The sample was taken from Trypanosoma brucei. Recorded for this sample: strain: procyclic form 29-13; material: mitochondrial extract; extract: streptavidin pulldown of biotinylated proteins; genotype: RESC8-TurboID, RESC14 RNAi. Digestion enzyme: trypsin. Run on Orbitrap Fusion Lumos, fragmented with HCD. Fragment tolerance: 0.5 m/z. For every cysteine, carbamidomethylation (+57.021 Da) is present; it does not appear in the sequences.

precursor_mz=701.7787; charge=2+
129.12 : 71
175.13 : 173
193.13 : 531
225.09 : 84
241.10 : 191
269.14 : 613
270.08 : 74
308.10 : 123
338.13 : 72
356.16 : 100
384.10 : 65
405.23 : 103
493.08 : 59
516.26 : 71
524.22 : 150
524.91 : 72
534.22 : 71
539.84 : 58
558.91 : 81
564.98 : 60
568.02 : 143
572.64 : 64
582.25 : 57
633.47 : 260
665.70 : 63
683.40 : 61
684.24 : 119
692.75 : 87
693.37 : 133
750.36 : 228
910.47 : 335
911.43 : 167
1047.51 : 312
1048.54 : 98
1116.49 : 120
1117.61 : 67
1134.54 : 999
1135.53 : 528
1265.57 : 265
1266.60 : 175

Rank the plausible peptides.
HMSHCSEETER
Estimated probability: 0.99
Competing matches: nothing close

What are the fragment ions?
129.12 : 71 [none]
175.13 : 173 [y1]
193.13 : 531 [none]
225.09 : 84 [none]
241.10 : 191 [a2]
269.14 : 613 [b2]
270.08 : 74 [none]
308.10 : 123 [none]
338.13 : 72 [b3-18]
356.16 : 100 [b3]
384.10 : 65 [none]
405.23 : 103 [y3]
493.08 : 59 [b4]
516.26 : 71 [y4-18]
524.22 : 150 [y8^2]
524.91 : 72 [none]
534.22 : 71 [y4]
539.84 : 58 [none]
558.91 : 81 [y9-18^2]
564.98 : 60 [none]
568.02 : 143 [y9^2]
572.64 : 64 [none]
582.25 : 57 [none]
633.47 : 260 [y10^2]
665.70 : 63 [none]
683.40 : 61 [none]
684.24 : 119 [none]
692.75 : 87 [prec-18^2]
693.37 : 133 [none]
750.36 : 228 [y6]
910.47 : 335 [y7]
911.43 : 167 [y7 13C]
1047.51 : 312 [y8]
1048.54 : 98 [y8 13C]
1116.49 : 120 [y9-18]
1117.61 : 67 [y9-18 13C]
1134.54 : 999 [y9]
1135.53 : 528 [y9 13C]
1265.57 : 265 [y10]
1266.60 : 175 [y10 13C]